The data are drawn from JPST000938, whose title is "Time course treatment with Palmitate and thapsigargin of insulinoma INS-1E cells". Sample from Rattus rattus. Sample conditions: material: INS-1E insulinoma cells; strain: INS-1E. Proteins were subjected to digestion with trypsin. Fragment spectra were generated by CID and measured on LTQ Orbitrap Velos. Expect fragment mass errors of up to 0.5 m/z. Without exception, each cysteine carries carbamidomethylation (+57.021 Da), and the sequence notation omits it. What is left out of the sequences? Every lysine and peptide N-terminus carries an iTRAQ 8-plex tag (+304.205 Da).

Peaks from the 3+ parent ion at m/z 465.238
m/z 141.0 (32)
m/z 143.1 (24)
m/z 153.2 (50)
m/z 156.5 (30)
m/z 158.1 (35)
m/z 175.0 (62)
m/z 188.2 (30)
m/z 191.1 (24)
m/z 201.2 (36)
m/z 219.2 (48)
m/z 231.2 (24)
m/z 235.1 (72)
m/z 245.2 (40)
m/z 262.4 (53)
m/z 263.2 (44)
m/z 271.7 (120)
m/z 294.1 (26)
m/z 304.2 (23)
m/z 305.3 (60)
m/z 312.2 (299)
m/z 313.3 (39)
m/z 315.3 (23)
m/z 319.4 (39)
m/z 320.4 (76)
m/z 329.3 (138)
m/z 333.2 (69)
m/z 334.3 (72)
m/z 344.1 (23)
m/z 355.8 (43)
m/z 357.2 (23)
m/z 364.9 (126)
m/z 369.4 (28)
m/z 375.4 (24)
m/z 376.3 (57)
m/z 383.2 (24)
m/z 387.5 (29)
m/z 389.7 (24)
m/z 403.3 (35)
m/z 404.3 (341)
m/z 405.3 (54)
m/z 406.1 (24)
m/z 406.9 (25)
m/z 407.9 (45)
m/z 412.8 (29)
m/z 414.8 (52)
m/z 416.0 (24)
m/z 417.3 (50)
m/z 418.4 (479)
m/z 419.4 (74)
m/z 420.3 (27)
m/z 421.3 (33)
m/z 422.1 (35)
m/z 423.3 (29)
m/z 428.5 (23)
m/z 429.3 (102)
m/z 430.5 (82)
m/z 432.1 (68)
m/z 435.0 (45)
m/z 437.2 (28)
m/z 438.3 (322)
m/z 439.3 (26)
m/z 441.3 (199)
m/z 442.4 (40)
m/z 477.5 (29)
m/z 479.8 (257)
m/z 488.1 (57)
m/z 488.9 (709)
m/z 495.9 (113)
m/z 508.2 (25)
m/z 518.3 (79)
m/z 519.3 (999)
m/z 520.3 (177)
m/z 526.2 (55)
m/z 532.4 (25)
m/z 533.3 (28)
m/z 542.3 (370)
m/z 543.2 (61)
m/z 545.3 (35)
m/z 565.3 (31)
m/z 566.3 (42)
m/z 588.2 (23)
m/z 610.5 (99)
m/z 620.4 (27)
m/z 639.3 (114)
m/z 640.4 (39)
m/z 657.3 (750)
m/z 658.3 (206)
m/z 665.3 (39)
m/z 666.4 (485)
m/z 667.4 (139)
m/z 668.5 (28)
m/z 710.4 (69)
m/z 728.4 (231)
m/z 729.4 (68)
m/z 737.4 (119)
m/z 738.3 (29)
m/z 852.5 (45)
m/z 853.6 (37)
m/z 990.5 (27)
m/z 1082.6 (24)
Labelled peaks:
mz,ion
519.3,b2
657.3,y5
666.4,b3
542.3,y4
404.3,b1
438.3,y7^2
312.2,y2
728.4,y6
658.3,y5 13C
441.3,y3
520.3,b2 13C
667.4,b3 13C
329.3,y5^2
364.9,y6^2
271.7,y4^2
737.4,b4
639.3,y5-H2O
495.9,y8^2
429.3,y7-H2O^2
610.5,b8^2
729.4,y6 13C
175.0,y1
543.2,y4 13C
376.3,a1
405.3,b1 13C
852.5,b5
442.4,y3 13C
640.4,y5-H2O 13C
158.1,y1-NH3
738.3,b4 13C
990.5,y8
1082.6,b7
Interpretation: VDFADTEHR
Chance of being right: 99%
Calculated monoisotopic mass: 1392.6940 Da
Bonds covered: 8 of 8
From protein: RNA-binding protein 15 (Rbm15, M0R3Z8)
Residues whose order the peaks leave open: none